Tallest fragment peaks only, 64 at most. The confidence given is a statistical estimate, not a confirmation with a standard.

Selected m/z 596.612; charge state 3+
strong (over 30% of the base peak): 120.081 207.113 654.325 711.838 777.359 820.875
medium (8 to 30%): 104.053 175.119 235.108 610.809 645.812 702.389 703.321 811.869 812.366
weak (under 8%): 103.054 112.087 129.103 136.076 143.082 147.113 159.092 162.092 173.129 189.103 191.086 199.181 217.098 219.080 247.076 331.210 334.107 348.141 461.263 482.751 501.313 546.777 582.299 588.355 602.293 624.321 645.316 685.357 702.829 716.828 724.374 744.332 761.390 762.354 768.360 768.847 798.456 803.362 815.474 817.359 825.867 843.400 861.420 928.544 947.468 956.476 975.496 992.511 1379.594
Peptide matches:
* FSMDSGAQWHYFRR [99%]
Modifications: none; Elemental formula: C81H110N24O21S; Theoretical neutral mass: 1786.7998 Da; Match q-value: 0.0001; Residues the ladder does not order: W9-R13
Marked peaks: imm. M = 104.053, imm. R-NH3 = 112.087, imm. F = 120.081, imm. Y = 136.076, imm. W = 159.092, y1+ = 175.119, internal SM-CO = 191.086, a2+ = 207.113, b2-H2O+ = 217.098, internal SM = 219.080, b2+ = 235.108, internal MD = 247.076, internal SMD = 334.107, b3-H2O+ = 348.141, y3-NH3+ = 461.263, y6++ = 482.751, y7++ = 546.777, y8++ = 582.299, y9-NH3++ = 602.293, y9++ = 610.809, y4-NH3+ = 624.321, y10-H2O++ = 645.316, y10-NH3++ = 645.812, y10++ = 654.325, y11-H2O++ = 702.829, y11-NH3++ = 703.321, y11++ = 711.838, y5-NH3+ = 761.390, y12-H2O++ = 768.360, y12-NH3++ = 768.847, y12++ = 777.359, y13-H2O++ = 811.869, y13-NH3++ = 812.366, y13++ = 820.875, y6-NH3+ = 947.468
Looks chimeric with: EFNKDQVLINSGIGVR [z=3] - y3+ = 331.210, y5+ = 501.313, y7+ = 702.389, y8+ = 815.474

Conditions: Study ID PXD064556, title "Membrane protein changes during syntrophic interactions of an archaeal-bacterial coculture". The study covers Nitratidesulfovibrio vulgaris str. Hildenborough and Methanococcus maripaludis S2. Recorded for this sample: treatment: monoculture; material: whole cells; medium: CCMA medium, anaerobic, 37 °C; time: stationary phase. For digestion, trypsin was used. The measurements used Orbitrap Exploris 480 as the mass spectrometer and HCD for fragmentation.